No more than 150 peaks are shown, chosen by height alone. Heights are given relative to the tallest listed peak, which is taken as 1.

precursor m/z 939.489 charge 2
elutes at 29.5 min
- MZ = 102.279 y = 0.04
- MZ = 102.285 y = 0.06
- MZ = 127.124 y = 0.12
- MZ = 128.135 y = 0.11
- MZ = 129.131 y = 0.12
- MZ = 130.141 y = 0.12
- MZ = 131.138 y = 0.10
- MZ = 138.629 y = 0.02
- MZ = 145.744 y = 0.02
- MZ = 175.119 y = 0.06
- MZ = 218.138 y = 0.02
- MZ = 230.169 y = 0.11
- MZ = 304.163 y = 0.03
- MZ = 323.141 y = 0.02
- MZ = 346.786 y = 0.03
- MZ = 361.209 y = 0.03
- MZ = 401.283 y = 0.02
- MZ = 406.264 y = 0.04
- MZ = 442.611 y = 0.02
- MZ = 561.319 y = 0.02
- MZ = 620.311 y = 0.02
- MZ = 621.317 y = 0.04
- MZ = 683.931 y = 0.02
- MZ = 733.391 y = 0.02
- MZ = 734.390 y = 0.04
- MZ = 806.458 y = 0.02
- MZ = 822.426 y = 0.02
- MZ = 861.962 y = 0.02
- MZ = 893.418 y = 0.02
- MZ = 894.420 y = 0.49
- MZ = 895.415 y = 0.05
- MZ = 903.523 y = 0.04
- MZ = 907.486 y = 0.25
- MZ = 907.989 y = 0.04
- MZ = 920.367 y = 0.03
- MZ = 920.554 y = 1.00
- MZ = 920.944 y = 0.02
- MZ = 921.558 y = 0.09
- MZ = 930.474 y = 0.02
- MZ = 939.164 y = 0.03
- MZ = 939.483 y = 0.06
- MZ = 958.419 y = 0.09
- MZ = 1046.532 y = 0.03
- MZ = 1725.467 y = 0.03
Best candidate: (tmt)-MFTSM(ox)DPPPVELIR [fairly confident, 85%] or (tmt)-M(ox)FTSMDPPPVELIR [doubtful, 5%]
Elemental formula: C81[13C]4H137N18[15N]O24S2
Share of listed intensity explained: 80%
Cleavages seen: 4 of 13
Taxon: Gallus gallus
Assigned peaks (best match):
ion	m/z
y1	175.119
y3	401.283
y8	920.554
b1	361.209
b6	958.419
y8-NH3	903.523
b6-CH4SO	894.420
p-CH4SO(2+)	907.486
p-H2O(2+)	930.474
p(2+)	939.483
whole tag	230.169
reporter	127.124
reporter	128.135
reporter	129.131
reporter	130.141
reporter	131.138
p-CH4SO(2+)+i	907.989
y8+i	921.558

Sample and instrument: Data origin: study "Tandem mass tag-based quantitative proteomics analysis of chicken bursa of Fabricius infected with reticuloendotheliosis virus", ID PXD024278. The sample originates from Gallus gallus. Conditions of this sample: strain: specific-pathogen-free chicken; material: bursa of Fabricius; fraction: 5. Protein cleavage by trypsin. Instrument and fragmentation method: Q Exactive Plus, HCD.